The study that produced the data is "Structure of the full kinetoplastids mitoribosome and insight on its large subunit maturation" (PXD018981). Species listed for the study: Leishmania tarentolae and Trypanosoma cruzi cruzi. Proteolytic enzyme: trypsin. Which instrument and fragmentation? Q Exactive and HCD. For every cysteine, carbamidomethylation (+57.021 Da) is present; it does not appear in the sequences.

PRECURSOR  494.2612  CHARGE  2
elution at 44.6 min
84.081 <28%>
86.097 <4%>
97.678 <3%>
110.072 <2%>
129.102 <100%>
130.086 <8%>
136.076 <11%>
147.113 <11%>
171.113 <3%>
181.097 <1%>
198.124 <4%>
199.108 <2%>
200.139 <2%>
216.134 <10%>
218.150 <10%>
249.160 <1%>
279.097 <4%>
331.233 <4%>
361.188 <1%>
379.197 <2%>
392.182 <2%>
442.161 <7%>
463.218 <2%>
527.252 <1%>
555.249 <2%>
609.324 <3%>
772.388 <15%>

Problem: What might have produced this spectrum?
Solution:
1) SKYDYLAK - very high, 99%

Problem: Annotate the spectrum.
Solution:
ion	m/z
y1-H2O	129.102
immonium K-NH3	84.081
y6	772.388
immonium Y	136.076
y1	147.113
y2	218.150
b2	216.134
y1-NH3	130.086
internal YDY	442.161
immonium L/I	86.097
b2-H2O	198.124
y3	331.233
y5	609.324
b3	379.197
internal YDYL	555.249
internal DYL	392.182
y2-H2O	200.139
internal DYLA	463.218
b2-NH3	199.108
b3-H2O	361.188